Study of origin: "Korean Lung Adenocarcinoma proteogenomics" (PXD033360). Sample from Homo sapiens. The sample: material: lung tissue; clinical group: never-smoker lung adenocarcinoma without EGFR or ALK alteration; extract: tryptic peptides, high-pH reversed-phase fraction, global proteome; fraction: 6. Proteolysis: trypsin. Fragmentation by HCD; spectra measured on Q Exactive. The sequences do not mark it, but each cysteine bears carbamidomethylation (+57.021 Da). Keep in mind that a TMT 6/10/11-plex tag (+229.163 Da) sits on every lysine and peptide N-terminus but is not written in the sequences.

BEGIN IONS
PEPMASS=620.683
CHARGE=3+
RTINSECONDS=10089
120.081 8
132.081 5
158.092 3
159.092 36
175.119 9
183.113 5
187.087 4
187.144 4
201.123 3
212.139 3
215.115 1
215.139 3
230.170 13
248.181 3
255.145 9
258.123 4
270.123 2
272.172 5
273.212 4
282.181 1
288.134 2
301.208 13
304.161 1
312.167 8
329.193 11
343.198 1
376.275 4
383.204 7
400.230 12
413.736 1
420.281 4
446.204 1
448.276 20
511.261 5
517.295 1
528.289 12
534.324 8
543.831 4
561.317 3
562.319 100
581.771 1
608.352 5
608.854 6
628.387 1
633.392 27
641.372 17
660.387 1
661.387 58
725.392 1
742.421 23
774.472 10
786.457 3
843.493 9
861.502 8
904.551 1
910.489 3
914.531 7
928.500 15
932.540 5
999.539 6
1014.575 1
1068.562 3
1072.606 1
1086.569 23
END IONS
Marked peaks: 175.119 [y1], 272.172 [y2], 329.193 [y3], 400.230 [y4], 528.289 [y5], 641.372 [y6], 742.421 [y7], 928.500 [y8], 999.539 [y9], 1086.569 [y10], 301.208 [b1], 448.276 [b2], 562.319 [b3], 661.387 [b4], 774.472 [b5], 861.502 [b6], 932.540 [b7], 158.092 [y1-NH3], 255.145 [y2-NH3], 312.167 [y3-NH3], 383.204 [y4-NH3], 511.261 [y5-NH3], 725.392 [y7-NH3], 910.489 [y8-H2O], 1068.562 [y10-H2O], 843.493 [b6-H2O], 914.531 [b7-H2O], 273.212 [a1], 420.281 [a2], 534.324 [a3], 633.392 [a4], 904.551 [a7], 183.113 [int. IS-H2O], 187.144 [int. TL-CO], 201.123 [int. IS], 215.139 [int. TL], 258.123 [int. AW], 270.123 [int. WT-H2O], 288.134 [int. WT], 343.198 [int. TLQ], 446.204 [int. SAWT], 120.081 [imm. F], 159.092 [imm. W], 230.170 [intact tag]
Match: AFNVISAWTLQAGPR (prob. 0.99)
Calculated mass: 1859.0257 Da; Share of listed intensity explained: 91%; Bond coverage: 14 of 14; Residues whose order the peaks leave open: none